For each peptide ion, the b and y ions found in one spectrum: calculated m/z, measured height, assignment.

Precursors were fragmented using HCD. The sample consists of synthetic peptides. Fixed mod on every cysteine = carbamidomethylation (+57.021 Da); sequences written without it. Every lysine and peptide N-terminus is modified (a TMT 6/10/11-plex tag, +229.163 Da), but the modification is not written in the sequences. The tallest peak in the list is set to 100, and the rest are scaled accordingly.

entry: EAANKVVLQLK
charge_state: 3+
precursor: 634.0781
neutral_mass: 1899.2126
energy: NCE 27
moz: [928.639, 829.571, 771.511, 762.979, 735.992, 730.502, 706.437, 700.474, 642.408, 617.418, 585.866, 536.332, 501.287, 489.360, 486.798, 430.250, 376.276, 359.213]
i: [3, 15, 18, 17, 9, 35, 25, 5, 58, 28, 100, 68, 5, 24, 19, 5, 25, 12]
ann: ["y(6)+", "y(5)+", "y(10)++", "b(10)++", "y(9)++", "y(4)+", "b(9)++", "y(8)++", "b(8)++", "y(3)+", "b(7)++", "b(6)++", "b(3)+", "y(2)+", "b(5)++", "b(2)+", "y(1)+", "b(1)+"]

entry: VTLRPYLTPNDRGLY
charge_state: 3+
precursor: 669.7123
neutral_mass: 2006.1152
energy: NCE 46
moz: [1308.658, 1211.605, 1173.719, 1048.542, 935.458, 834.410, 789.425, 750.425, 737.358, 692.911, 623.315, 587.363, 543.370, 536.839, 508.288, 480.297, 430.286, 417.709, 398.766, 350.239, 329.239, 312.161, 295.165, 182.081]
i: [12, 3, 2, 7, 8, 30, 2, 17, 9, 5, 9, 19, 38, 11, 55, 14, 100, 2, 4, 15, 69, 2, 5, 29]
ann: ["y(11)+", "y(10)+", "b(8)+", "y(9)+", "y(8)+", "y(7)+", "y(13)++", "b(11)++", "y(6)+", "b(10)++", "y(5)+", "b(8)++", "b(3)+", "b(7)++", "y(4)+", "b(6)++", "b(2)+", "y(7)++", "b(5)++", "b(4)++", "b(1)+", "y(5)++", "y(2)+", "y(1)+"]

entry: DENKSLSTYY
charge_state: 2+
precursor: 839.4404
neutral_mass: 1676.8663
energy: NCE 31
moz: [1333.684, 1232.689, 1204.641, 1145.657, 1090.598, 1032.573, 945.541, 748.904, 667.372, 616.848, 588.283, 573.332, 516.790, 474.240, 345.197, 345.145, 182.081]
i: [21, 10, 12, 8, 9, 7, 5, 77, 100, 77, 9, 52, 34, 18, 26, 10, 2]
ann: ["y(9)+", "b(7)+", "y(8)+", "b(6)+", "y(7)+", "b(5)+", "b(4)+", "b(9)++", "b(8)++", "b(7)++", "b(3)+", "b(6)++", "b(5)++", "b(2)+", "b(1)+", "y(2)+", "y(1)+"]

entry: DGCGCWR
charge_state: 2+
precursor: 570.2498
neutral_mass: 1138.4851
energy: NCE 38
moz: [795.302, 779.301, 738.281, 619.271, 578.250, 562.249, 521.229, 402.219, 361.198, 345.197, 175.119]
i: [100, 83, 6, 43, 15, 42, 3, 12, 19, 61, 90]
ann: ["y(6)+", "b(5)+", "y(5)+", "b(4)+", "y(4)+", "b(3)+", "y(3)+", "b(2)+", "y(2)+", "b(1)+", "y(1)+"]

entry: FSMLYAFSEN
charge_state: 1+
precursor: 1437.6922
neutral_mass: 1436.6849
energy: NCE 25
moz: [1305.639, 1176.596, 1089.564, 942.496, 871.459, 730.304, 708.395, 595.311, 496.204, 464.271, 377.239]
i: [36, 29, 77, 100, 98, 3, 76, 33, 3, 13, 15]
ann: ["b(9)+", "b(8)+", "b(7)+", "b(6)+", "b(5)+", "y(6)+", "b(4)+", "b(3)+", "y(4)+", "b(2)+", "b(1)+"]

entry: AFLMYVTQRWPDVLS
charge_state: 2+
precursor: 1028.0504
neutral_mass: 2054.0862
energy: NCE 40
moz: [1363.700, 1200.637, 1183.638, 1101.569, 1055.580, 954.532, 872.462, 869.453, 855.464, 716.361, 692.400, 670.373, 561.360, 530.282, 448.276, 301.207, 219.134]
i: [4, 7, 4, 6, 7, 22, 4, 22, 41, 4, 64, 15, 61, 7, 77, 100, 3]
ann: ["y(11)+", "y(10)+", "b(8)+", "y(9)+", "b(7)+", "b(6)+", "y(7)+", "b(12)++", "b(5)+", "y(6)+", "b(4)+", "b(9)++", "b(3)+", "y(5)+", "b(2)+", "b(1)+", "y(2)+"]

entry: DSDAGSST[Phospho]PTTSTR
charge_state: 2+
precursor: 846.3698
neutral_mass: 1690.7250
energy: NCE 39
moz: [849.379, 762.347, 675.315, 662.347, 618.293, 565.294, 547.256, 464.246, 432.229, 363.199, 345.197, 276.167, 175.119]
i: [8, 28, 21, 100, 20, 6, 85, 12, 12, 13, 47, 8, 38]
ann: ["b(7)+", "b(6)+", "b(5)+", "y(6)+", "b(4)+", "y(5)+", "b(3)+", "y(4)+", "b(2)+", "y(3)+", "b(1)+", "y(2)+", "y(1)+"]

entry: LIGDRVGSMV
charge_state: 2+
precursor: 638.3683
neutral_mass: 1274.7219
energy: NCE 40
moz: [1027.610, 933.482, 820.398, 784.488, 763.377, 648.350, 628.387, 579.829, 514.309, 513.360, 470.793, 456.338, 392.748, 343.254, 336.159, 249.127, 118.086]
i: [2, 59, 32, 2, 4, 85, 73, 17, 15, 16, 9, 52, 42, 100, 2, 25, 6]
ann: ["b(8)+", "y(9)+", "y(8)+", "b(5)+", "y(7)+", "y(6)+", "b(4)+", "b(9)++", "b(8)++", "b(3)+", "b(7)++", "b(2)+", "b(5)++", "b(1)+", "y(3)+", "y(2)+", "y(1)+"]

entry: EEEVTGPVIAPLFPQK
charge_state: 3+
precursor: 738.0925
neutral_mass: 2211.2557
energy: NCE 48
moz: [1070.557, 971.488, 958.592, 874.436, 817.414, 748.456, 716.366, 617.298, 601.387, 504.334, 488.255, 376.276, 359.213, 301.197]
i: [15, 9, 4, 69, 28, 13, 38, 100, 90, 28, 29, 56, 16, 12]
ann: ["b(8)+", "b(7)+", "y(6)+", "b(6)+", "b(5)+", "y(4)+", "b(4)+", "b(3)+", "y(3)+", "y(2)+", "b(2)+", "y(1)+", "b(1)+", "y(3)++"]

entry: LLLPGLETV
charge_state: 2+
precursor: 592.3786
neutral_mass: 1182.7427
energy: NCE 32
moz: [1066.671, 965.623, 836.581, 723.497, 615.335, 569.422, 456.338, 348.177, 343.254, 219.134, 118.086]
i: [1, 27, 37, 63, 7, 100, 27, 2, 8, 48, 9]
ann: ["b(8)+", "b(7)+", "b(6)+", "b(5)+", "y(6)+", "b(3)+", "b(2)+", "y(3)+", "b(1)+", "y(2)+", "y(1)+"]

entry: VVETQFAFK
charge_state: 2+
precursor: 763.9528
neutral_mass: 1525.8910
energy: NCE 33
moz: [1198.667, 1151.630, 1099.599, 1004.561, 970.556, 933.524, 869.508, 786.456, 741.450, 658.397, 557.350, 523.344, 428.307, 376.276, 329.239]
i: [43, 20, 26, 26, 30, 24, 22, 31, 47, 21, 44, 57, 43, 92, 100]
ann: ["y(8)+", "b(8)+", "y(7)+", "b(7)+", "y(6)+", "b(6)+", "y(5)+", "b(5)+", "y(4)+", "b(4)+", "b(3)+", "y(2)+", "b(2)+", "y(1)+", "b(1)+"]

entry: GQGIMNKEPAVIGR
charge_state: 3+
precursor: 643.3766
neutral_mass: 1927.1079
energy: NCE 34
moz: [877.505, 848.995, 830.439, 821.469, 792.453, 757.440, 742.918, 741.425, 728.929, 716.396, 707.400, 672.387, 658.873, 612.383, 606.867, 594.352, 585.356, 549.845, 515.330, 472.272, 444.293, 415.250, 345.224, 287.192, 232.140, 175.119]
i: [20, 9, 3, 6, 37, 10, 40, 8, 11, 7, 5, 11, 100, 70, 9, 24, 16, 7, 4, 10, 3, 9, 7, 11, 10, 39]
ann: ["b(13)++", "b(12)++", "b(6)+", "y(13)++", "b(11)++", "y(12)++", "b(10)++", "y(7)+", "y(11)++", "b(5)+", "b(9)++", "y(10)++", "b(8)++", "y(6)+", "y(9)++", "b(7)++", "b(4)+", "y(8)++", "y(5)+", "b(3)+", "y(4)+", "b(2)+", "y(3)+", "b(1)+", "y(2)+", "y(1)+"]

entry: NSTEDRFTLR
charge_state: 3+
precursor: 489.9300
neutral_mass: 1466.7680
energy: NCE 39
moz: [776.362, 692.420, 661.335, 647.335, 590.793, 562.788, 540.270, 536.319, 532.293, 519.272, 468.749, 466.735, 431.245, 404.227, 389.251, 346.714, 344.213, 288.203, 268.663, 175.119]
i: [11, 1, 17, 11, 16, 6, 4, 26, 16, 4, 2, 19, 19, 88, 22, 100, 21, 12, 2, 87]
ann: ["b(5)+", "y(5)+", "b(4)+", "b(9)++", "b(8)++", "y(9)++", "b(7)++", "y(4)+", "b(3)+", "y(8)++", "y(7)++", "b(6)++", "b(2)+", "y(6)++", "y(3)+", "y(5)++", "b(1)+", "y(2)+", "y(4)++", "y(1)+"]

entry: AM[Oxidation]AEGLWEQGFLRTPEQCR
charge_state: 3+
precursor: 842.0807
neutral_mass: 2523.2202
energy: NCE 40
moz: [1039.000, 1003.481, 938.960, 918.469, 853.907, 818.428, 790.351, 760.867, 705.344, 696.346, 689.304, 648.322, 632.317, 603.806, 592.251, 519.280, 463.208, 448.243, 345.155, 335.150, 301.207, 175.119, 168.078]
i: [35, 13, 24, 8, 8, 35, 44, 5, 33, 42, 79, 7, 7, 4, 7, 11, 53, 10, 4, 12, 59, 100, 2]
ann: ["y(17)++", "y(16)++", "y(15)++", "b(14)++", "y(13)++", "b(6)+", "y(6)+", "y(12)++", "b(5)+", "y(11)++", "y(5)+", "b(4)+", "y(10)++", "y(9)++", "y(4)+", "b(3)+", "y(3)+", "b(2)+", "y(5)++", "y(2)+", "b(1)+", "y(1)+", "y(2)++"]